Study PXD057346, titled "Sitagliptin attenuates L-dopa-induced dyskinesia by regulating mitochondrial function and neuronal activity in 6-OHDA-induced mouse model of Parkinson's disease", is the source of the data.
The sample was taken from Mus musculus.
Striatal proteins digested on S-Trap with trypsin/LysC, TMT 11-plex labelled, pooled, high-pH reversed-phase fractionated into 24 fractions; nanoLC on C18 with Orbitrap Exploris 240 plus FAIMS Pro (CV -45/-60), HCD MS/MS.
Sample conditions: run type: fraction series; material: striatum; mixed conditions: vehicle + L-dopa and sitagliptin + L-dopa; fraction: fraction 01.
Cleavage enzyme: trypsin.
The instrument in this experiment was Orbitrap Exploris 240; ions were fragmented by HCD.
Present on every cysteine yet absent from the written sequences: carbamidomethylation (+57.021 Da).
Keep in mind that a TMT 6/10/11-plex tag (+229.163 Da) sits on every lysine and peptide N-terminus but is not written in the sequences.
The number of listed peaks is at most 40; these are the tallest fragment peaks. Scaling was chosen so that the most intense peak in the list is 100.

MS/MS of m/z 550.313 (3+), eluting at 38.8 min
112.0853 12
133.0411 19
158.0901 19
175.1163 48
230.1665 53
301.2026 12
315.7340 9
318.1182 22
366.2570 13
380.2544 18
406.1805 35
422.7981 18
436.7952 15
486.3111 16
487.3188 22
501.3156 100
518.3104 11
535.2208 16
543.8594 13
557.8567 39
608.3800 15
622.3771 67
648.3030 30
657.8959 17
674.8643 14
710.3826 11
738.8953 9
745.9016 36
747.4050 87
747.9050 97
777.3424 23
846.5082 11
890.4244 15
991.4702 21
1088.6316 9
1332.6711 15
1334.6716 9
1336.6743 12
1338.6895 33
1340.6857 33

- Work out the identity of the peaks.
  175.1163,y1 +R
406.1805,y3 +AC
535.2208,y4 +E
648.3030,y5 +I
777.3424,y6 +E
890.4244,y7 +L
991.4702,y8 +T
674.8643,y9 2+ +K
301.2026,b1 +A
380.2544,b3 2+ +KT
436.7952,b4 2+ +L
501.3156,b5 2+ +E
557.8567,b6 2+ +I
622.3771,b7 2+ +E
657.8959,b8 2+ +A
158.0901,y1-NH3
318.1182,y2-NH3
112.0853,imm R-NH3
133.0411,imm C(cam)
230.1665,tag ion

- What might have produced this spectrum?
  AKTLEIEACR
Confidence: almost certain

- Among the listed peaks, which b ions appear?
  b1, b3, b4, b5, b6, b7 and b8.

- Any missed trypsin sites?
  1 left uncut: after K2.